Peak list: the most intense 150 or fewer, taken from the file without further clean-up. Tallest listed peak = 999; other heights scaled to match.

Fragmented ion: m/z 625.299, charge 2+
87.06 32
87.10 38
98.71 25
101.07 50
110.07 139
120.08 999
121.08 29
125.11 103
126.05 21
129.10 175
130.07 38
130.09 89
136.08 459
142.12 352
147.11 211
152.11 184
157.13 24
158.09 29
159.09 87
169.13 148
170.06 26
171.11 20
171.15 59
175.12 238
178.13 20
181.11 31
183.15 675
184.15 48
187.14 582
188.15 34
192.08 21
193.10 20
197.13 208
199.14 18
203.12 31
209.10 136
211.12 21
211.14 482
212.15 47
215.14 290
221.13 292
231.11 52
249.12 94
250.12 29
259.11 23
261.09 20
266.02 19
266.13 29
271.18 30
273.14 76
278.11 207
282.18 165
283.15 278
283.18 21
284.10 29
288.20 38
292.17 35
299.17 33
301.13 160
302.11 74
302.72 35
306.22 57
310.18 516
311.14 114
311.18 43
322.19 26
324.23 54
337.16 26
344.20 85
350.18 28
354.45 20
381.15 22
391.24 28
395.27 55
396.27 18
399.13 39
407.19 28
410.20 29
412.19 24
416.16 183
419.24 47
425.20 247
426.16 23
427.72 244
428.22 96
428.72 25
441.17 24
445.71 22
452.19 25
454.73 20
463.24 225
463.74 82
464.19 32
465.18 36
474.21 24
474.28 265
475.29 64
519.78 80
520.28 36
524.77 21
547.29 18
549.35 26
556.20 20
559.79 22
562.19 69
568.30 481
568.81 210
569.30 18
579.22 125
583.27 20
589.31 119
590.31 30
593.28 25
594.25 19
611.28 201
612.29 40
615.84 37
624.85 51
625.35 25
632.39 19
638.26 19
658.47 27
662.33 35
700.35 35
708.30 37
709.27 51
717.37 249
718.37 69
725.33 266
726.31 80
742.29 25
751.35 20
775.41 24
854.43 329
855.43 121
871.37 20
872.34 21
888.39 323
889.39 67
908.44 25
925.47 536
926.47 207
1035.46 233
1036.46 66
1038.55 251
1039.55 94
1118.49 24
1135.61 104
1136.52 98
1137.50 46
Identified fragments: 147.11 y1 | 310.18 y2 | 425.20 y3 | 611.28 y4 | 725.33 y5 | 888.39 y6 | 1035.46 y7 | 215.14 b2 | 129.10 y1-H2O | 130.09 y1-NH3 | 292.17 y2-H2O | 407.19 y3-H2O | 593.28 y4-H2O | 594.25 y4-NH3 | 708.30 y5-NH3 | 871.37 y6-NH3 | 1118.49 y8-H2O | 197.13 b2-H2O | 344.20 b3-H2O | 187.14 a2 | 412.19 internal TFY | 416.16 internal NWD | 464.19 internal YNW | 465.18 internal WDY | 579.22 internal YNWD | 87.06 Imm-N | 120.08 Imm-F | 136.08 Imm-Y | 159.09 Imm-W | 121.08 Imm-F 13C | 188.15 a2 13C | 311.18 y2 13C | 612.29 y4 13C | 889.39 y6 13C | 1036.46 y7 13C
Leading candidate: LTFYNWDYK
Match confidence: 99%
Modified residues: none; Monoisotopic mass: 1248.5815 Da; Bonds covered: 7 of 8; Taxon: Caenorhabditis elegans; Precursor neutral mass: 1248.583 Da

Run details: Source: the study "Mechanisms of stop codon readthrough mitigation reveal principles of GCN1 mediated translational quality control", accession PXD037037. The study covers Caenorhabditis elegans and Homo sapiens. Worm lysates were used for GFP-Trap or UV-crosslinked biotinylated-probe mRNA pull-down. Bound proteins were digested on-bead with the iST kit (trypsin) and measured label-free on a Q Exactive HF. Enzymatic digestion was performed using trypsin. Which instrument and fragmentation? Q Exactive HF and HCD.